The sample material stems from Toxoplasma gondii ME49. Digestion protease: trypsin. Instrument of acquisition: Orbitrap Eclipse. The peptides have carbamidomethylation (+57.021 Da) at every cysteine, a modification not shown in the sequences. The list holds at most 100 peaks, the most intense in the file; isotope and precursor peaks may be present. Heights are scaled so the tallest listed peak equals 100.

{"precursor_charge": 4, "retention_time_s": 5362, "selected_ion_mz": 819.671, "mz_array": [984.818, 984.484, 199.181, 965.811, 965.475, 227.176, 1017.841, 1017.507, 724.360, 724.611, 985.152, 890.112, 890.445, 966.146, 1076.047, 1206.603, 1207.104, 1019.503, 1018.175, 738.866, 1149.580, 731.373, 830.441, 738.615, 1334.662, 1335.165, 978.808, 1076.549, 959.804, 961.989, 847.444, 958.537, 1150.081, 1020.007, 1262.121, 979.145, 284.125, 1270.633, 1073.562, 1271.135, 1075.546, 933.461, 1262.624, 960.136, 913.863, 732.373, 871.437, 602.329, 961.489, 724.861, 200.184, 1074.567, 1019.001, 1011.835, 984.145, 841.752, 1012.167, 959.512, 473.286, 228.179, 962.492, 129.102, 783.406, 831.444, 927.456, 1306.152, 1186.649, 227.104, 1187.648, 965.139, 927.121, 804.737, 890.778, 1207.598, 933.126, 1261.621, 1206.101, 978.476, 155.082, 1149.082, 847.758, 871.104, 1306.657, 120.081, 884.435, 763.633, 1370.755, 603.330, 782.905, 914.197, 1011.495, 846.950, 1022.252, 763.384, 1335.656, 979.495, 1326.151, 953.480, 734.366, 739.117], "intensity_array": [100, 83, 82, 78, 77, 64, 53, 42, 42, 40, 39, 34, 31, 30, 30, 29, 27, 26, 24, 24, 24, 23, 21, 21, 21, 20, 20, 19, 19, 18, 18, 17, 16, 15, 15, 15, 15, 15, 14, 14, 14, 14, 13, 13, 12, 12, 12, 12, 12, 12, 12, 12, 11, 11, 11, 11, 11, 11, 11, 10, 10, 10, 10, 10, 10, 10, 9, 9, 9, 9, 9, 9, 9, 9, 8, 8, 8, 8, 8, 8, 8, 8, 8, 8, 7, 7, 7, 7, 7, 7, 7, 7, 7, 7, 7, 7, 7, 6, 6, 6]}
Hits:
* IIVGPEGAQNFLDNDKSYQLDKVEEALNR (99%)
Calculated monoisotopic mass: 3274.6470 Da; Matched intensity: 32%; Cleavages seen: 17 of 28; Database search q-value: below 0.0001; Protein's organism: Toxoplasma gondii; Precursor neutral mass: 3274.655 Da
Fragment matches:
  473.286 y4
  602.329 y5
  731.373 y6
  830.441 y7
  958.537 y8
  1073.562 y9
  1186.649 y10
  782.905 y13^2+
  846.950 y14^2+
  961.489 y16^2+
  1019.001 y17^2+
  1075.546 y18^2+
  1149.082 y19^2+
  1206.101 y20^2+
  965.139 y25^3+
  984.145 y26^3+
  227.176 b2
  1261.621 y21-NH3^2+
  199.181 a2
  284.125 int(GPE)
  120.081 immonium F
  200.184 a2 M+1
  228.179 b2 M+1
  603.330 y5 M+1
  732.373 y6 M+1
  783.406 y13^2+ M+1
  831.444 y7 M+1
  961.989 y16^2+ M+1
  962.492 y16^2+ M+2
  1019.503 y17^2+ M+1
  1020.007 y17^2+ M+2
  1074.567 y9 M+1
  1076.047 y18^2+ M+1
  1076.549 y18^2+ M+2
  1187.648 y10 M+1
  1262.121 y21-NH3^2+ M+1
  1262.624 y21-NH3^2+ M+2